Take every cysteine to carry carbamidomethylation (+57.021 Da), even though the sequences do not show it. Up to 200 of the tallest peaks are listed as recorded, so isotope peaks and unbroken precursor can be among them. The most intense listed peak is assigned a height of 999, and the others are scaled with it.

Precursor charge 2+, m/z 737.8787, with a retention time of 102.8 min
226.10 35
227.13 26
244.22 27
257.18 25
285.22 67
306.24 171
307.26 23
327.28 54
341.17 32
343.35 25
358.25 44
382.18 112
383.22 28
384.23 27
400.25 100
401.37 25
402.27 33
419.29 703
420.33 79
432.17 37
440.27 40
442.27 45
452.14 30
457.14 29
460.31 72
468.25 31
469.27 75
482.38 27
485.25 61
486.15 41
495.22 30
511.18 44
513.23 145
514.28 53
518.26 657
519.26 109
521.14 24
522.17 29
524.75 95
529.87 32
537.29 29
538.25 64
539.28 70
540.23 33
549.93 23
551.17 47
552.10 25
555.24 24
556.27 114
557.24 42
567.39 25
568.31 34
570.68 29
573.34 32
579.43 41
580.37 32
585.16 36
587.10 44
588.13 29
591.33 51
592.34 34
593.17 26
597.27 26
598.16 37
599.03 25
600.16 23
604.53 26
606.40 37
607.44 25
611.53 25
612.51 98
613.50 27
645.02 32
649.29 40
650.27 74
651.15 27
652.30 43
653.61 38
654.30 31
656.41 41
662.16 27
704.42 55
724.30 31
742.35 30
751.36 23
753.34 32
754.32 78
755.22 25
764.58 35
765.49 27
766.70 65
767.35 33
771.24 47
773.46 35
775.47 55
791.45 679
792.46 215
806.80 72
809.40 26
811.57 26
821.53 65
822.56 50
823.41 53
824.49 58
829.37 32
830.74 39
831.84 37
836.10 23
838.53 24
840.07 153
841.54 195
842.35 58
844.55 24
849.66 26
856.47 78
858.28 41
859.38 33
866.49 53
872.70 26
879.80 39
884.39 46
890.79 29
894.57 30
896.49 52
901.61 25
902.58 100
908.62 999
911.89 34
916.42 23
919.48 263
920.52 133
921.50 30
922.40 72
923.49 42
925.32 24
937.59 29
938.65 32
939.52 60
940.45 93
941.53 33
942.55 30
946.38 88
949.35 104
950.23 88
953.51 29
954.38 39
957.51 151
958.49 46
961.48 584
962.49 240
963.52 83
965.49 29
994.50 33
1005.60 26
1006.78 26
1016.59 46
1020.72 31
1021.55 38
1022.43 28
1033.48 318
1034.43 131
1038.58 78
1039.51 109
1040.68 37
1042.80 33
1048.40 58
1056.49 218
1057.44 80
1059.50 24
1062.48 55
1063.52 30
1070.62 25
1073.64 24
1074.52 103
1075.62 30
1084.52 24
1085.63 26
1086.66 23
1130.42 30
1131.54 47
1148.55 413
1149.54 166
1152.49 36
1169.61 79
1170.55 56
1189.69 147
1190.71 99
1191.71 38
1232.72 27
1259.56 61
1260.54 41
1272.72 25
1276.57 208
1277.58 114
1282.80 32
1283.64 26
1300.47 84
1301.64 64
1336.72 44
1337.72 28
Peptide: VVQDNQSWVLMR, probability 0.99
Modifications: none
Chemical formula: C64H103N19O19S
Calculated mass: 1473.7398 Da
Precursor error: +2.0 ppm
Bond coverage: 9 of 11
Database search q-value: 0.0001
From protein: Aminoglycoside phosphotransferase domain-containing protein (B9G79_17525, A0A1Z3NCQ3)
Taxon: Bdellovibrio bacteriovorus
Measured neutral mass: 1473.743 Da
Assignments:
  306.24 y2
  419.29 y3
  518.26 y4
  704.42 y5
  791.45 y6
  919.48 y7
  1033.48 y8
  1148.55 y9
  1276.57 y10
  327.28 b3
  442.27 b4
  556.27 b5
  957.51 b8
  1056.49 b9
  1169.61 b10
  538.25 b5-H2O
  539.28 b5-NH3
  753.34 b7-H2O
  754.32 b7-NH3
  940.45 b8-NH3
  1039.51 b9-NH3
  420.33 y3 iso1
  519.26 y4 iso1
  540.23 b5-NH3 iso1
  557.24 b5 iso1
  755.22 b7-NH3 iso1
  792.46 y6 iso1
  920.52 y7 iso1
  941.53 b8-NH3 iso1
  958.49 b8 iso1
  1034.43 y8 iso1
  1040.68 b9-NH3 iso1
  1057.44 b9 iso1
  1149.54 y9 iso1
  1170.55 b10 iso1
  1277.58 y10 iso1

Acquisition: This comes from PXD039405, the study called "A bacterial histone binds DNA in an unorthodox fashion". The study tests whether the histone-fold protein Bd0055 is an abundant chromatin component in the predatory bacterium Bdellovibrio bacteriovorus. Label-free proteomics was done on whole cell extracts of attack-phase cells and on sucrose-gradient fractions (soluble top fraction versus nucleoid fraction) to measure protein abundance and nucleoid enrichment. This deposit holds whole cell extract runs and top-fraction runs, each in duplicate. The proteins underwent trypsin digestion. Fragmented by CID. Fragments were measured at unit resolution, so match them within 0.5 m/z.